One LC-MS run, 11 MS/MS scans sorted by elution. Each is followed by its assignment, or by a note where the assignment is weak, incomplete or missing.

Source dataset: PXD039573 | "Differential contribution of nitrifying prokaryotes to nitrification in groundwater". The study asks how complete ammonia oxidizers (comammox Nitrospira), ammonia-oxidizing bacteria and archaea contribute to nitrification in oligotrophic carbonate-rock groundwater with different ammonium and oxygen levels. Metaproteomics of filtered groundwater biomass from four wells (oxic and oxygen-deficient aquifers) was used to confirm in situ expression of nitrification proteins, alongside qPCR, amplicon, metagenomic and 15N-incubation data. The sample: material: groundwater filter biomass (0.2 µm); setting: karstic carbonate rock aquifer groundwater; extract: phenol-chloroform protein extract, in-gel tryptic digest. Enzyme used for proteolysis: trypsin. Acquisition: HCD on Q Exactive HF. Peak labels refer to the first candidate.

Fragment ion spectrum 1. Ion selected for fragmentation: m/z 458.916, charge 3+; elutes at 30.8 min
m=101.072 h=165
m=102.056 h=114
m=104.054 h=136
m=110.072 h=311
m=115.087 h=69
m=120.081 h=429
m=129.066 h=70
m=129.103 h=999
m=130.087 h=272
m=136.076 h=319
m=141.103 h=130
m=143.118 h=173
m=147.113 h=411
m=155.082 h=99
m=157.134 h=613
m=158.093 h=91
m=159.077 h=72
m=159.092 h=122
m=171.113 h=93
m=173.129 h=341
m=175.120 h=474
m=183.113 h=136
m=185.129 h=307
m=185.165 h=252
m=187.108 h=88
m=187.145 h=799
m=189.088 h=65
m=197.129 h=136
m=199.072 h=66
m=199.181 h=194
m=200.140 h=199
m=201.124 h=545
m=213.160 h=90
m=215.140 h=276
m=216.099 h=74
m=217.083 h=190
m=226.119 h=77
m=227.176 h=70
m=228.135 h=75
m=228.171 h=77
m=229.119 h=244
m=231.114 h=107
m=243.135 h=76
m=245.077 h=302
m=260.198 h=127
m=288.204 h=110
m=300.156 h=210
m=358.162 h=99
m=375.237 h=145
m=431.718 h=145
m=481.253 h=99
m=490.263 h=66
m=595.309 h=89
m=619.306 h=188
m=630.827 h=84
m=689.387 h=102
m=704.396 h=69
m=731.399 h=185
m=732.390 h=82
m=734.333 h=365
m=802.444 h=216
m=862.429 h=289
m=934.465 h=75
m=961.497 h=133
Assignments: {"147.11": "y1", "731.40": "y6", "802.44": "y7", "215.14": "b2", "129.10": "y1-H2O", "130.09": "y1-NH3", "200.14": "y3-NH3++", "197.13": "b2-H2O", "187.15": "a2", "102.06": "immonium E"}
Leading candidate: TIDELAGEELRK selected as M+1 (fair)

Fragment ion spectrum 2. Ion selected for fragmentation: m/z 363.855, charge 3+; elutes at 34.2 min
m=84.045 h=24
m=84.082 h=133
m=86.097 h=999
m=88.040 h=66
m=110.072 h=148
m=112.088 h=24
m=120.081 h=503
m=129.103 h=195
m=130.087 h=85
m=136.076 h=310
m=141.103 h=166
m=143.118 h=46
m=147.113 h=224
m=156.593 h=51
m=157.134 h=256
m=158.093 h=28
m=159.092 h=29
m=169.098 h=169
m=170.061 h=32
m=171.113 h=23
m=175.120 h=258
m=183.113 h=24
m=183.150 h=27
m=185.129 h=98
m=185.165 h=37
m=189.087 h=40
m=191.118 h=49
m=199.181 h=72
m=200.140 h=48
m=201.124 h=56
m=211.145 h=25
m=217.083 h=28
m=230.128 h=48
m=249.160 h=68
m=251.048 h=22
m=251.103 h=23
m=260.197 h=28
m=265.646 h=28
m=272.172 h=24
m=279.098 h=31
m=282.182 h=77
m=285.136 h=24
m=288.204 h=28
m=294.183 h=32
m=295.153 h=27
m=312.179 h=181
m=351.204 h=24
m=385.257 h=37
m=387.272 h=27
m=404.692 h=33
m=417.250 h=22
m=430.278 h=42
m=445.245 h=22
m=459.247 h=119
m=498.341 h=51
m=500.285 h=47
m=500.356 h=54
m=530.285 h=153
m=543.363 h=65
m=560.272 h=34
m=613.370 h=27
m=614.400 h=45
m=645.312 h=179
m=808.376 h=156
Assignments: {"175.12": "y1", "312.18": "y2", "156.59": "y2++", "459.25": "y3", "230.13": "y3++", "530.29": "y4", "265.65": "y4++", "645.31": "y5", "808.38": "y6", "404.69": "y6++", "169.10": "b2", "282.18": "b3", "445.25": "b4", "560.27": "b5", "158.09": "y1-NH3", "295.15": "y2-NH3", "141.10": "a2", "417.25": "a4", "157.13": "int. AL-CO", "185.13": "int. AL", "251.10": "int. YD-CO", "279.10": "int. YD", "285.14": "int. FH", "86.10": "immonium L/I", "88.04": "immonium D", "110.07": "immonium H", "112.09": "immonium R-NH3", "120.08": "immonium F", "136.08": "immonium Y"}
Leading candidate: PALYDAFHR (firm)
Calculated mass: 1088.5403 Da
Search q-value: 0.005

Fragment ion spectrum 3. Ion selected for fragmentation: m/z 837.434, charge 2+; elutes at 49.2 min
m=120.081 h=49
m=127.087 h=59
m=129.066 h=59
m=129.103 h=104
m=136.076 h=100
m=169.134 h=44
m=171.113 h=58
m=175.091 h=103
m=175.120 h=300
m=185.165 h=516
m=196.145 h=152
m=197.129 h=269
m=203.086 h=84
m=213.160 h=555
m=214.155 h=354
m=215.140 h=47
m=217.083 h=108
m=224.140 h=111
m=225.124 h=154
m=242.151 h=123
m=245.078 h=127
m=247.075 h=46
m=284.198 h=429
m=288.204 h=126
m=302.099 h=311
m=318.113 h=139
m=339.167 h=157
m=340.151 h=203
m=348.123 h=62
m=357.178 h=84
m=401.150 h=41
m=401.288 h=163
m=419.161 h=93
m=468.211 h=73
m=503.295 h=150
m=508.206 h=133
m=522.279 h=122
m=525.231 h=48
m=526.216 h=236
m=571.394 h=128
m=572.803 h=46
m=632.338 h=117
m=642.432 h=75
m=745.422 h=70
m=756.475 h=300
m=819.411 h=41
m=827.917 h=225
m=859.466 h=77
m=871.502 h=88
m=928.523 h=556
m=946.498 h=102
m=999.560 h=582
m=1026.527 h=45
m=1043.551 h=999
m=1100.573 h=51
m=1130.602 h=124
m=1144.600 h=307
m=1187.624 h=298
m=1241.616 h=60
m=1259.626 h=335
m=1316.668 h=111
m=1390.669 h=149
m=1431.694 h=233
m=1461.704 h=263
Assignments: {"175.12": "y1", "288.20": "y2", "401.29": "y3", "571.39": "y5", "642.43": "y6", "756.48": "y7", "871.50": "y8", "928.52": "y9", "999.56": "y10", "1130.60": "y11", "1187.62": "y12", "1316.67": "y13", "1431.69": "y14", "242.15": "b2", "357.18": "b3", "224.14": "b2-H2O", "225.12": "b2-NH3", "339.17": "b3-H2O", "340.15": "b3-NH3", "468.21": "b4-H2O", "525.23": "b5-H2O", "526.22": "b5-NH3", "214.16": "a2", "827.92": "precursor-H2O++", "129.07": "int. AG", "171.11": "int. GI", "175.09": "int. MA-CO", "203.09": "int. MA", "217.08": "int. DE-CO", "245.08": "int. DE", "284.20": "int. GIL", "302.10": "int. DEG", "318.11": "int. EGM"}
Leading candidate: QLDEGMAGDNAGILLR selected as M+1 (good)
Calculated mass: 1671.8250 Da
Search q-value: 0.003

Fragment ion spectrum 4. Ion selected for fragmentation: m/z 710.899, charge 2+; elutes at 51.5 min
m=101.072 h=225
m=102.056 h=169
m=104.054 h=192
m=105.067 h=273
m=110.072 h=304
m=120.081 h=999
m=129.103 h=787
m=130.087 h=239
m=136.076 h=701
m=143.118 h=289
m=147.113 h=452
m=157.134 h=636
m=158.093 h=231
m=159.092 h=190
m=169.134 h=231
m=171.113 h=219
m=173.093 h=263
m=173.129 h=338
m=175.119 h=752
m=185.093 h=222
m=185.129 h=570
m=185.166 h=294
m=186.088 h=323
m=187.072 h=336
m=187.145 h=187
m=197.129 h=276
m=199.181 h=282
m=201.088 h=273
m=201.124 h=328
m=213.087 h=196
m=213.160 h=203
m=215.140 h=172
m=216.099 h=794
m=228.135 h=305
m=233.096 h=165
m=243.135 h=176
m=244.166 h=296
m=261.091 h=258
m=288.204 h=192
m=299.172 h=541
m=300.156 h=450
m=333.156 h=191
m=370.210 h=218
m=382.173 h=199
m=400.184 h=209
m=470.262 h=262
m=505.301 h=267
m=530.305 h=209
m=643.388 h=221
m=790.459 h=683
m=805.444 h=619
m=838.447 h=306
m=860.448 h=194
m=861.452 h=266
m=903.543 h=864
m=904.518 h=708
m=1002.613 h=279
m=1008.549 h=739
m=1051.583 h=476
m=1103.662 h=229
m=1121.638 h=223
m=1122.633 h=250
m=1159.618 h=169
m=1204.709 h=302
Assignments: {"175.12": "y1", "288.20": "y2", "530.31": "y4", "643.39": "y5", "790.46": "y6", "903.54": "y7", "1002.61": "y8", "1103.66": "y9", "1204.71": "y10", "216.10": "b2", "158.09": "y1-NH3", "400.18": "b4-H2O", "101.07": "immonium Q", "120.08": "immonium F"}
Leading candidate: SQTTVIFINQIR selected as M+1 (good)
Calculated mass: 1418.7882 Da
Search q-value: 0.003

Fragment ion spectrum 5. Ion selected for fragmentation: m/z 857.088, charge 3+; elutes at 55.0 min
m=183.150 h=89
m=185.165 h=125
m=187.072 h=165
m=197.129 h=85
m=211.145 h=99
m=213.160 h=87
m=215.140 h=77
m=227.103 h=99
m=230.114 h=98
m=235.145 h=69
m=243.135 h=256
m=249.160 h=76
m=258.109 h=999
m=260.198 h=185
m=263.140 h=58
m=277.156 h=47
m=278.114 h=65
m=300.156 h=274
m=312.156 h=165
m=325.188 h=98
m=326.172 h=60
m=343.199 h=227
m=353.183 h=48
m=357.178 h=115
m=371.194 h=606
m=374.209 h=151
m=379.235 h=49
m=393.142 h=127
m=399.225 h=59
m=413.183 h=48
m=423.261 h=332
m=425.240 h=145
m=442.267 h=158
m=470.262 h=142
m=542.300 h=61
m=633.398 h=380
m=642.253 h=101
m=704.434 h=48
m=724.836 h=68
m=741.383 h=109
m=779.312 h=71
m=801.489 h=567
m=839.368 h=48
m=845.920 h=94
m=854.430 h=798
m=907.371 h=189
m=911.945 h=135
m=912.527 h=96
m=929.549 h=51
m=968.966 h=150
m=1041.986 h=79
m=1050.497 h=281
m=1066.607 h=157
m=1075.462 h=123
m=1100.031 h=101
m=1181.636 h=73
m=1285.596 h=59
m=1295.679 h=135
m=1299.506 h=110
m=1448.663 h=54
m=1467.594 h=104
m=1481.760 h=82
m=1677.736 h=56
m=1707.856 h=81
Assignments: -
Leading candidate: none found

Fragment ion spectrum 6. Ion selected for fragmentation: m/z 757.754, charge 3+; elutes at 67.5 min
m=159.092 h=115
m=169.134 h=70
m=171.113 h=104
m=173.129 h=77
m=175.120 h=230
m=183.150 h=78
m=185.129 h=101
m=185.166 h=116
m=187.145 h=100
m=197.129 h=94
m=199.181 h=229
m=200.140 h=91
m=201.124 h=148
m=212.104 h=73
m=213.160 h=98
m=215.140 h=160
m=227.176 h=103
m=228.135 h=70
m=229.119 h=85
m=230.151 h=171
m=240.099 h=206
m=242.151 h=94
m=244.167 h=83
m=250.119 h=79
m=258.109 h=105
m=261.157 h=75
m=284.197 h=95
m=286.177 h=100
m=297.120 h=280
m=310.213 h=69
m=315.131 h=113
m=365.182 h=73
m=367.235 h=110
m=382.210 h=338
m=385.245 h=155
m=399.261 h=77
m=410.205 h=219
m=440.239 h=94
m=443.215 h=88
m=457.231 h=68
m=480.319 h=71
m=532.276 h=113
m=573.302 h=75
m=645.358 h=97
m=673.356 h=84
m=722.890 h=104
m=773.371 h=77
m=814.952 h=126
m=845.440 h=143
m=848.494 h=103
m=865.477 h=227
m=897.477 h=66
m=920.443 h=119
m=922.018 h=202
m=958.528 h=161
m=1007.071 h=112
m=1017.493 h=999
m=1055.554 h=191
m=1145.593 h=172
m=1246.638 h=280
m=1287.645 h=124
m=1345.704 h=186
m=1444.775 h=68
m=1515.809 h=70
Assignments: {"175.12": "y1", "440.24": "y4", "773.37": "y7", "920.44": "y8", "1017.49": "y9", "1145.59": "y10", "573.30": "y10++", "1246.64": "y11", "1345.70": "y12", "673.36": "y12++", "1444.78": "y13", "722.89": "y13++", "1515.81": "y14", "814.95": "y15++", "865.48": "y16++", "922.02": "y17++", "1007.07": "y19++", "258.11": "b2", "315.13": "b3", "240.10": "b2-H2O", "297.12": "b3-H2O", "410.21": "b4-H2O", "171.11": "int. GI", "173.13": "int. VT-CO", "185.13": "int. IA", "187.15": "int. LT-CO", "197.13": "int. LT-H2O", "199.18": "int. IL-CO", "201.12": "int. VT", "215.14": "int. LT", "227.18": "int. IL", "230.15": "int. TK", "284.20": "int. GIL", "286.18": "int. TIA", "385.25": "int. GILT", "399.26": "int. LTIA"}
Leading candidate: EQGILTIAVVTKPFGFEGAHR selected as M+1 (firm)
Calculated mass: 2269.2219 Da
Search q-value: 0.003

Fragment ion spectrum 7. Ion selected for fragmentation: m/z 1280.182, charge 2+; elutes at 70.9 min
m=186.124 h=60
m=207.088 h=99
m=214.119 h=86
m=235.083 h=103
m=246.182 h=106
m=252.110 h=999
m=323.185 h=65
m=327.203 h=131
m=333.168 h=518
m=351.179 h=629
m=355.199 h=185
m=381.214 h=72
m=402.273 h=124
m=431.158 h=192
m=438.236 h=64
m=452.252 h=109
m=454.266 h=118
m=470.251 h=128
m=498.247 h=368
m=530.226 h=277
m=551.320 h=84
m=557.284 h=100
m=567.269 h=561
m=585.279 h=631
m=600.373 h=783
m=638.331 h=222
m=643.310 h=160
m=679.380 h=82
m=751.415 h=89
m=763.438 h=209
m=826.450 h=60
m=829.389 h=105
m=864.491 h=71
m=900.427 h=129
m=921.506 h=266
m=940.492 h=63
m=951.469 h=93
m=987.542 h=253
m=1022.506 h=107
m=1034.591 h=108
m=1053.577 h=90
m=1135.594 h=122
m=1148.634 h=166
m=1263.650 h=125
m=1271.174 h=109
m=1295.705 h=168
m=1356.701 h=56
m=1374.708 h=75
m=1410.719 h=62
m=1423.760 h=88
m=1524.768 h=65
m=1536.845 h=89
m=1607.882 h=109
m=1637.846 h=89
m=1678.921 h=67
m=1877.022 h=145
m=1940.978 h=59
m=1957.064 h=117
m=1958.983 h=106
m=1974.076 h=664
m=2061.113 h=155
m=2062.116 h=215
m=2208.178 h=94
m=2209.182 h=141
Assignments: {"246.18": "y2", "402.27": "y4", "600.37": "y6", "763.44": "y7", "864.49": "y8", "921.51": "y9", "1034.59": "y10", "1148.63": "y11", "1295.71": "y12", "1423.76": "y13", "1536.85": "y14", "1607.88": "y15", "1678.92": "y16", "1877.02": "y18", "1974.08": "y19", "987.54": "y19++", "2061.11": "y20", "2208.18": "y21", "252.11": "b2", "351.18": "b3", "498.25": "b4", "585.28": "b5", "951.47": "b9", "1022.51": "b10", "1135.59": "b11", "1263.65": "b12", "1410.72": "b13", "1524.77": "b14", "1637.85": "b15", "1958.98": "b18", "1957.06": "y19-NH3", "235.08": "b2-NH3", "333.17": "b3-H2O", "567.27": "b5-H2O", "1940.98": "b18-H2O", "323.19": "a3", "470.25": "a4", "557.28": "a5", "1271.17": "precursor-NH3++", "186.12": "int. NV-CO", "214.12": "int. NV", "355.20": "int. PTGV", "438.24": "int. PPTAA", "454.27": "int. PTAAL", "551.32": "int. PPTAAL", "2062.12": "y20 M+1", "2209.18": "y21 M+1"}
Leading candidate: HNVFSPPTAALQFNLGTYPTGVVK selected as M+1 (firm)
Calculated mass: 2557.3329 Da
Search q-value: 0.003

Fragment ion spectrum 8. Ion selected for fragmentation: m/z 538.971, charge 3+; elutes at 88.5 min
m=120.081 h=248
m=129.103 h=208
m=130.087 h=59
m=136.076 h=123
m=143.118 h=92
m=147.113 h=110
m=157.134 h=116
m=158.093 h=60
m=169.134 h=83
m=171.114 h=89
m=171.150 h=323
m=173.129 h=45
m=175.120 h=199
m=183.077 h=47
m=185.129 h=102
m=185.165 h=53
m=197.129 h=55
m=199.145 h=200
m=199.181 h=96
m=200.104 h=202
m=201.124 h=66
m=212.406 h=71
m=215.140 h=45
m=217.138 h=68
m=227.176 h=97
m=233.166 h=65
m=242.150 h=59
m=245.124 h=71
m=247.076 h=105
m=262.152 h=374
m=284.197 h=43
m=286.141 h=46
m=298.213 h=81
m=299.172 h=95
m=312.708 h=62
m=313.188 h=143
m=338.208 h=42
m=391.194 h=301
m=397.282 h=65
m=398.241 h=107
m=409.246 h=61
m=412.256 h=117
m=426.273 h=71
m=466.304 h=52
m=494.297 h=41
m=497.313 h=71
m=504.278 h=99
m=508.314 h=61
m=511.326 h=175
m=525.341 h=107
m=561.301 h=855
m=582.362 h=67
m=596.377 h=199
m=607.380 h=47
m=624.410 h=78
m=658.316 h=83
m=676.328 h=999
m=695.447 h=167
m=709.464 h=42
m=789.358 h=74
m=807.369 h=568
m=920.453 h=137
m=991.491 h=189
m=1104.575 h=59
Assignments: -
Leading candidate: no confident match

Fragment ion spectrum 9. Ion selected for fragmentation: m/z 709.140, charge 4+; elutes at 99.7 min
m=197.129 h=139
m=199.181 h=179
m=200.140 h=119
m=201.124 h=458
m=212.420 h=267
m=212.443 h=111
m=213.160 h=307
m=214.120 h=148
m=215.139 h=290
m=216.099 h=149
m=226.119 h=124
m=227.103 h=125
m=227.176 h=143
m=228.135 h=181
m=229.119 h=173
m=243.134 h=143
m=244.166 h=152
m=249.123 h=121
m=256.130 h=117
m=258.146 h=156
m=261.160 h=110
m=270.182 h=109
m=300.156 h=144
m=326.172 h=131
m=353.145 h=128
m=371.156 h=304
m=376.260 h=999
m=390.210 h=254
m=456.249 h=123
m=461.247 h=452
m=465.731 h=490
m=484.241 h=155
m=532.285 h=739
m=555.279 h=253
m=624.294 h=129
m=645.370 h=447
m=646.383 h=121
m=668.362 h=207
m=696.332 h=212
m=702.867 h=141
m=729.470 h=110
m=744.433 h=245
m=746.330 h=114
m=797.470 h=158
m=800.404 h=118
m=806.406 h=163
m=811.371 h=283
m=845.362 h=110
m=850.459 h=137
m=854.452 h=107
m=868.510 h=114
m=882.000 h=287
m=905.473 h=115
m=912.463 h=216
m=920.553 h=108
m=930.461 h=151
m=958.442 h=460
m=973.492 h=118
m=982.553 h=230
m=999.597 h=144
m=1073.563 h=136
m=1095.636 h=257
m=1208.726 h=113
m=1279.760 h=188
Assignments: {"390.21": "y3", "461.25": "y4", "532.29": "y5", "645.37": "y6", "744.43": "y7", "213.16": "b2", "270.18": "b3", "930.46": "b17-NH3++", "300.16": "int. GIE"}
Leading candidate: VIGQFLTEM[Oxidation]DGIEELKGVLVLAATNR selected as M+1 (good)
Calculated mass: 2831.5103 Da
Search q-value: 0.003

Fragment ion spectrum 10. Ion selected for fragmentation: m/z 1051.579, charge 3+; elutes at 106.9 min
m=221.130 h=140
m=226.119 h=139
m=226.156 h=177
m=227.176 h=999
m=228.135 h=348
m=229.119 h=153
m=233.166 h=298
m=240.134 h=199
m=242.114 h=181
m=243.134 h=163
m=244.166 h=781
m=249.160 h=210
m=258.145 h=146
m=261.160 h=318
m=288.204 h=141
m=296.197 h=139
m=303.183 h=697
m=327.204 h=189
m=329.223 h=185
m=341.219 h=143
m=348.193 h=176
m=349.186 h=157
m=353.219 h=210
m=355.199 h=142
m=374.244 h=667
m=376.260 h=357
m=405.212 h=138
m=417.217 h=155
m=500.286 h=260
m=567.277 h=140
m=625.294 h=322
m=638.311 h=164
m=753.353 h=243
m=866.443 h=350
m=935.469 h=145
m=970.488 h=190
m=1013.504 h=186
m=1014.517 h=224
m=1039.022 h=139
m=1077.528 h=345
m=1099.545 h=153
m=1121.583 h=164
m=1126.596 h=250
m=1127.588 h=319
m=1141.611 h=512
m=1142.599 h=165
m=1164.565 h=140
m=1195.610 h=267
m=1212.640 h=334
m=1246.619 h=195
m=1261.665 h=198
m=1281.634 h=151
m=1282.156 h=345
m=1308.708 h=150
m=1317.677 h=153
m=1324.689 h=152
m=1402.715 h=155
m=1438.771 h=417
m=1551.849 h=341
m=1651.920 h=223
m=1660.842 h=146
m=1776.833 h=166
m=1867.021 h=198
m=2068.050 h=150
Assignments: {"244.17": "y2", "625.29": "y5", "753.35": "y6", "866.44": "y7", "1013.50": "y8", "1126.60": "y9", "1438.77": "y12", "1551.85": "y13", "1212.64": "y22++", "227.18": "b2", "374.24": "b3", "226.16": "y2-H2O", "1324.69": "y25-NH3++", "240.13": "int. LSG-H2O", "242.11": "int. SGP", "258.15": "int. LSG", "348.19": "int. FLS", "355.20": "int. LSGP", "405.21": "int. FLSG"}
Leading candidate: IIFLSGPISDATANTVIAQLLFLQHEDPK selected as M+1 (good)
Calculated mass: 3150.6965 Da
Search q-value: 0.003

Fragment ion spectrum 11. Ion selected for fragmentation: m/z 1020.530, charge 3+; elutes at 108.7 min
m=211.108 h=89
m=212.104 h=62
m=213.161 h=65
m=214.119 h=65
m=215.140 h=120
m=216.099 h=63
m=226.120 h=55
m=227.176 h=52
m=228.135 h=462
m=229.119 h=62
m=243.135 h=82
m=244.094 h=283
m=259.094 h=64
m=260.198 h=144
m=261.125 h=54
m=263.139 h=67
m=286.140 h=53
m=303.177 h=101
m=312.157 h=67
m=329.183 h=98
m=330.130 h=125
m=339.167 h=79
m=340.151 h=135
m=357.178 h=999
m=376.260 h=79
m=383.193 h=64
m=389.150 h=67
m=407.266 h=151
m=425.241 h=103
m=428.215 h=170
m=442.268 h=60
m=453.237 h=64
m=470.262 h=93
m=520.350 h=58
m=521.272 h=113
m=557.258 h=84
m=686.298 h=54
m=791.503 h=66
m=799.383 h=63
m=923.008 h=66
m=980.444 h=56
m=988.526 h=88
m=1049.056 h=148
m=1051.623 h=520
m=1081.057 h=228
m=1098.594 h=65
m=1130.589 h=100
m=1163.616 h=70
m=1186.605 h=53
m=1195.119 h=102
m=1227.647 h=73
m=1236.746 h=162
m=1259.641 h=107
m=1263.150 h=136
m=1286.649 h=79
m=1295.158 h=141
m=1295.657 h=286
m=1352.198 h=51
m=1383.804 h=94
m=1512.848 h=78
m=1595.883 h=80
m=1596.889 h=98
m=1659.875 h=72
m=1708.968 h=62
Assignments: {"260.20": "y2", "407.27": "y3", "520.35": "y4", "791.50": "y7", "1051.62": "y9", "1236.75": "y11", "1383.80": "y12", "1512.85": "y13", "1659.88": "y14", "1081.06": "y19++", "1130.59": "y20++", "1195.12": "y21++", "1259.64": "y22++", "1295.16": "y23++", "228.14": "b2", "357.18": "b3", "470.26": "b4", "799.38": "b7", "1595.88": "y14-CH4SO", "1708.97": "y15-CH4SO", "1049.06": "y19-CH4SO++", "1098.59": "y20-CH4SO++", "1186.61": "y21-NH3++", "1263.15": "y23-CH4SO++", "1286.65": "y23-NH3++", "211.11": "b2-NH3", "339.17": "b3-H2O", "340.15": "b3-NH3", "453.24": "b4-NH3", "329.18": "a3", "442.27": "a4", "215.14": "int. TL", "216.10": "int. NE-CO", "227.18": "int. LL", "229.12": "int. EV", "243.14": "int. EI", "244.09": "int. NE", "259.09": "int. EE", "261.13": "int. LM[Oxidation]", "286.14": "int. EVG", "330.13": "int. AEE", "389.15": "int. GEMA", "428.22": "int. NEIA", "1295.66": "y23++ M+1", "1596.89": "y14-CH4SO M+1"}
Leading candidate: INEIAEEVGEMALM[Oxidation]EFGKPYGTLLFLK selected as M+1 (good); INEIAEEVGEM[Oxidation]ALMEFGKPYGTLLFLK selected as M+1 (speculative)
Positional isomers that this scan does not fully resolve.
Calculated mass: 3057.5443 Da
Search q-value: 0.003